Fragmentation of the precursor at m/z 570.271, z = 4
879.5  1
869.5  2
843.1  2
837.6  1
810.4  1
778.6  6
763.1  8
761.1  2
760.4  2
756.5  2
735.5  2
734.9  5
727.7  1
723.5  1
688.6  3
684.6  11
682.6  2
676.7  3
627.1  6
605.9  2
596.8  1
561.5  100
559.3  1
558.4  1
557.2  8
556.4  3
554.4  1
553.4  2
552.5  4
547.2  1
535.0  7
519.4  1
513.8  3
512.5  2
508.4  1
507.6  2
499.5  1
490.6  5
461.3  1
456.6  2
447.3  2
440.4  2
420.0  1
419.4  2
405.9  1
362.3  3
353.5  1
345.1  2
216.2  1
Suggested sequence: SKYSQESTDLAAQLEDAEHR [0.99]
Mods: none | Formula: C94H148N28O38 | Monoisotopic mass: 2277.0509 Da | Matched intensity: 57% | Bonds covered: 5 of 19 | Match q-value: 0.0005 | From protein: Paramyosin (CGI_10025110, K1R1B3) | Position in protein: 295-314 | Measured neutral mass: 2277.055 Da | Residues whose order the peaks leave open: S1-Q5, D9-A11, A12-R20
Peak identities: {"535.0": "y9++", "684.6": "y12++", "734.9": "y13++", "778.6": "y14++", "843.1": "y15++", "561.5": "b10-H2O++ or y10-H2O++"}

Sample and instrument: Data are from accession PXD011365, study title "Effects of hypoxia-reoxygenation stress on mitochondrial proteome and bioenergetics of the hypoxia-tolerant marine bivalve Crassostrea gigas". The sample is from Magallana gigas. The sample: material: gill mitochondria. Protein cleavage by trypsin. Spectra were acquired by CID fragmentation. Fragment masses are of low resolution, good to about 0.5 m/z.